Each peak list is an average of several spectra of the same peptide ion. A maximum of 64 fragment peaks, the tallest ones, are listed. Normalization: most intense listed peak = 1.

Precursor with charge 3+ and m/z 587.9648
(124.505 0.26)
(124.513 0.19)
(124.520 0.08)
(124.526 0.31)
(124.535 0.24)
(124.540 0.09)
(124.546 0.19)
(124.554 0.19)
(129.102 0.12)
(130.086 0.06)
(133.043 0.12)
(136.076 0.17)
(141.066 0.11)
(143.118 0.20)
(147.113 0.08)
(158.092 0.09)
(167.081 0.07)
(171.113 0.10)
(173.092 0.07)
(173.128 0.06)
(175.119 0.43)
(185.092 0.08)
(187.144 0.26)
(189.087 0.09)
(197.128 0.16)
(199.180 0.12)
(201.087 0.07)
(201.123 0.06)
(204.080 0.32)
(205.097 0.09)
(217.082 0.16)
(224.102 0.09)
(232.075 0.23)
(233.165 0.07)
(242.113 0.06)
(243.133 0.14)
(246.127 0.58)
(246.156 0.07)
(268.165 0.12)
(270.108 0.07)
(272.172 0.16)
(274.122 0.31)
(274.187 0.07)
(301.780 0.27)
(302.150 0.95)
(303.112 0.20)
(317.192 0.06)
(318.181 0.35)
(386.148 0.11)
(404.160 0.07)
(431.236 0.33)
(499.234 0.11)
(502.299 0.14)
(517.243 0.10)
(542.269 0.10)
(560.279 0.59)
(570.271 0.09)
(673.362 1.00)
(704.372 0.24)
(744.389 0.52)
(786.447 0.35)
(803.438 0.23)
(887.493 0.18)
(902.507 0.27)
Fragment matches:
175.119: y1
246.156: y2
317.192: y3
431.236: y4
560.279: y5
673.362: y6
786.447: y7
887.493: y8
232.075: b2
303.112: b3
404.160: b4
517.243: b5
158.092: y1-17
542.269: y5-18
386.148: b4-18
499.234: b5-18
570.271: b6-18
133.043: a1
204.080: a2
Possible sequences:
1. C[+57.0215]AATLAEGTTIIENAAR, 99%
Modified residues: carbamidomethylation on C1 | Elemental formula: C72H124N22O27S | Bond coverage: 12 of 16 | Species: Escherichia coli | Order not fixed by the main ion series: C1-A2, A6-T9

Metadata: The material is from Escherichia coli. The method of fragmentation was HCD.